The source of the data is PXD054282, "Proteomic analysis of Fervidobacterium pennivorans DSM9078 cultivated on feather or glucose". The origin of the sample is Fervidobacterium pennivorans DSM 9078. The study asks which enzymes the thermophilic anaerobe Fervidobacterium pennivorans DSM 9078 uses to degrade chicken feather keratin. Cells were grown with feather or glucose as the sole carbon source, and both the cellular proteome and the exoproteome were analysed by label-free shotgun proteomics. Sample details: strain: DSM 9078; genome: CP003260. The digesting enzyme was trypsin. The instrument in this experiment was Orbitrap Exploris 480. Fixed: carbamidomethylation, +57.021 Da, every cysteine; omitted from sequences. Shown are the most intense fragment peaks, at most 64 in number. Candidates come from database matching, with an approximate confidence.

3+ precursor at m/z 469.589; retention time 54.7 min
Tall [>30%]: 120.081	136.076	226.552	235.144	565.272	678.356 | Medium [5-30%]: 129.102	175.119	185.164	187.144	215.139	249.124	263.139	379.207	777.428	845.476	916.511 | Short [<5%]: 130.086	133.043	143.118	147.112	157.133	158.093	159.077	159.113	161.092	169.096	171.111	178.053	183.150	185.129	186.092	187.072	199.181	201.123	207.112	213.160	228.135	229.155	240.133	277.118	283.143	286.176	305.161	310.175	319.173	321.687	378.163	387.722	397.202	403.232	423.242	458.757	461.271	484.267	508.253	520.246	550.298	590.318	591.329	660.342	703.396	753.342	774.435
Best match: FETIAAALEKGEK (confident, 99%)
PTMs: none
Formula: C63H103N15O21
Monoisotopic mass: 1405.7453 Da
Matched intensity: 23%
From protein: Bacterial nucleoid DNA-binding protein (Ferpe_0009, H9U9H9)
Order taken from the database: F1-E2, K10-E12
Assigned peaks:
* 120.081 = immonium F
* 129.102 = y1-H2O
* 130.086 = y1-NH3
* 147.112 = y1
* 249.124 = a2
* 277.118 = b2
* 378.163 = b3
* 379.207 = y7-NH3²⁺
* 387.722 = y7²⁺
* 423.242 = y8²⁺
* 458.757 = y9²⁺
* 461.271 = y4
* 590.318 = y5
* 703.396 = y6
* 774.435 = y7
* 845.476 = y8
* 916.511 = y9